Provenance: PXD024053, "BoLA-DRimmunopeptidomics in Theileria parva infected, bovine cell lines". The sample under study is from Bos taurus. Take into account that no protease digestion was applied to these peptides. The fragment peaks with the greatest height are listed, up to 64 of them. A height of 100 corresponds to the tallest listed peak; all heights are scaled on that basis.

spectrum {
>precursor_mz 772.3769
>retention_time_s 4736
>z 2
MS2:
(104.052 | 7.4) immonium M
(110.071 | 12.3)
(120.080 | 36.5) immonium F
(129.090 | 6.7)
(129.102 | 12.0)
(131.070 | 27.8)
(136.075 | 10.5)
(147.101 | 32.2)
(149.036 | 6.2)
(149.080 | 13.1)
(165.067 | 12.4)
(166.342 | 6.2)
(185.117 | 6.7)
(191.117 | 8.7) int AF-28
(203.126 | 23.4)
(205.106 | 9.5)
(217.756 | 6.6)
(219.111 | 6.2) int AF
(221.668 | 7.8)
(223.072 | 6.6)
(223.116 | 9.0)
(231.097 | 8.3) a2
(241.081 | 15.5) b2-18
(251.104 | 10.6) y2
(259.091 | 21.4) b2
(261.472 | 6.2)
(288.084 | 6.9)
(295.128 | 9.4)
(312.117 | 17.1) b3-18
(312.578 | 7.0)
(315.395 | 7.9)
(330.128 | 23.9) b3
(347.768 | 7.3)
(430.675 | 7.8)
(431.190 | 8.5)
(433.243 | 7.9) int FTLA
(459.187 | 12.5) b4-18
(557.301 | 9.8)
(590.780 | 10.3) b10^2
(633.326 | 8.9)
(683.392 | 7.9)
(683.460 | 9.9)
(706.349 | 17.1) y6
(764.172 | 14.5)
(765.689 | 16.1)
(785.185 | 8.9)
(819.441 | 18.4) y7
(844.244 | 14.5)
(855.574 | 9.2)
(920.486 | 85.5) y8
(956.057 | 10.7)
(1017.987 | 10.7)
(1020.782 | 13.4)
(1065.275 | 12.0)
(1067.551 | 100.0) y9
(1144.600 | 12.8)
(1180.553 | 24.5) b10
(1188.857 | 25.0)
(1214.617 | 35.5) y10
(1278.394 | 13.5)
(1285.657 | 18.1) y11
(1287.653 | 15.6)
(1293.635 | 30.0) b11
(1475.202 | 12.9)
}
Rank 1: EEAFFTLARDIMT (prob. 99%)
Modifications: none | Formula: C69H106N16O22S | Theoretical neutral mass: 1542.7388 Da | Mass error: +0.3 ppm | Bonds covered: 8 of 12 | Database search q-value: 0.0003 | Species: Bos taurus | Measured neutral mass: 1542.739 Da | Order taken from the database: A8-D10, M12-T13